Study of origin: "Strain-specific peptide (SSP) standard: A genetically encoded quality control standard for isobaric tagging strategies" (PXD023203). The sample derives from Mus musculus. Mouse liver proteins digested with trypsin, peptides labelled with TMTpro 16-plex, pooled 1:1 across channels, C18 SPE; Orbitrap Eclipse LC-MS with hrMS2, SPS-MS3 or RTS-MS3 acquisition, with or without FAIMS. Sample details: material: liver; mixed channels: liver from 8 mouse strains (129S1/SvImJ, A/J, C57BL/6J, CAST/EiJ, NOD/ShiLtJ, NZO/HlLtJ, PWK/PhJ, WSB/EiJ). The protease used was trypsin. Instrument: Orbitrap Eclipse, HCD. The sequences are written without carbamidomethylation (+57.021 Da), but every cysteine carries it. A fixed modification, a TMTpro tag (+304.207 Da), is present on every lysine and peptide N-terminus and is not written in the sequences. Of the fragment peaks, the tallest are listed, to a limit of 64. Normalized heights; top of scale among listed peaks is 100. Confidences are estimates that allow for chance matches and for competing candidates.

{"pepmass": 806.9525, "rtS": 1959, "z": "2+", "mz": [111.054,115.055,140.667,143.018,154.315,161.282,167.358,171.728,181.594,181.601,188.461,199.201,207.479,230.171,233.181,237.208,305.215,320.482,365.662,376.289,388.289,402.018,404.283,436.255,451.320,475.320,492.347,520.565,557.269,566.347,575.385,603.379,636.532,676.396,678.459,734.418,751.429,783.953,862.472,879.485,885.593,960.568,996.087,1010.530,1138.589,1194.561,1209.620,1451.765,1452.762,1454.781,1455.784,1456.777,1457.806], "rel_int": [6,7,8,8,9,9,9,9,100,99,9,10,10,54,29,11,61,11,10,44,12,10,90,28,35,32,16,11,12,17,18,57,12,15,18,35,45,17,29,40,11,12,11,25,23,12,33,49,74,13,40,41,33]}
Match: VAQMQGQS[+27.9949]K
Assignment confidence: 90%
Next best: none
Formula: C56[13C]14H119N15[15N]4O21S | Monoisotopic mass: 1611.8900 Da | Mass error: +0.3 ppm | Bonds covered: 7 of 8 | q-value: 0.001 | Protein: Cytochrome P450 7B1 (Cyp7b1, Q60991) | Neutral mass: 1611.890 Da
Explained peaks: 305.215 intact tag, 376.289 a1, 404.283 b1, 451.320 y1, 475.320 b2, 566.347 y2, 575.385 a3, 603.379 b3, 676.396 y3-H2O, 734.418 b4, 751.429 y4, 862.472 b5, 879.485 y5, 1010.530 y6, 1138.589 y7, 1209.620 y8